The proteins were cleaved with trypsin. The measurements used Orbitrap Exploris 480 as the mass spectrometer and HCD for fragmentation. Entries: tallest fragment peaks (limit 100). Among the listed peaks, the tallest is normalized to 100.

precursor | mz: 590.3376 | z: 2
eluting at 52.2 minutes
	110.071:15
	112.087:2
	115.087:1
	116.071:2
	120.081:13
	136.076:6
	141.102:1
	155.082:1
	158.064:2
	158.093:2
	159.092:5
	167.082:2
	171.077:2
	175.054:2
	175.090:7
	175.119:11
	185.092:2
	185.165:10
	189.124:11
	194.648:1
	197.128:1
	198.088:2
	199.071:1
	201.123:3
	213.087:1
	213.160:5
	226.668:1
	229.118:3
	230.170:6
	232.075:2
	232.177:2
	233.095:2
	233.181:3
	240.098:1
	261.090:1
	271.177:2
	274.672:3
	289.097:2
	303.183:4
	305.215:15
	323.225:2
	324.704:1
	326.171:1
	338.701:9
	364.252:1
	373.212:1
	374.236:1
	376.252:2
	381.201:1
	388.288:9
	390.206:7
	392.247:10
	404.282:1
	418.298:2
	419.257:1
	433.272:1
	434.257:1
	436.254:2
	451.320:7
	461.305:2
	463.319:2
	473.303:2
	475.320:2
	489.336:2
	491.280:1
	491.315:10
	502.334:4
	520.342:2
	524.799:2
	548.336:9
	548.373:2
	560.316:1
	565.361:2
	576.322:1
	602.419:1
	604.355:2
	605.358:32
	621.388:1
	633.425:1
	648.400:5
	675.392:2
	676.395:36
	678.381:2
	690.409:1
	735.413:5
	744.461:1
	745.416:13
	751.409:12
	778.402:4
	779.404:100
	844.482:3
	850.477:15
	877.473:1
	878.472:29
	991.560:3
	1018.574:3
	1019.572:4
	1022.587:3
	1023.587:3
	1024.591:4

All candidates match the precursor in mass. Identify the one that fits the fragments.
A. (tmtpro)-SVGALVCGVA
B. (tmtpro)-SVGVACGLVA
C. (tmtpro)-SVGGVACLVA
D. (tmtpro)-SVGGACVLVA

(tmtpro)-SVGGACVLVA, labeled D.

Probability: 99%
Fragment ions:
779.404 b6
676.395 b5
605.358 b4
878.472 b7
305.215 tag ion
850.477 a7
751.409 a6
189.124 y2
392.247 b1
185.165 VL-28 internal
491.315 b2
548.336 b3
648.400 a5
213.160 VL internal
991.560 b8
473.303 b2-18
520.342 a3
175.054 AC internal
463.319 a2
232.075 GAC internal
289.097 GGAC internal
364.252 a1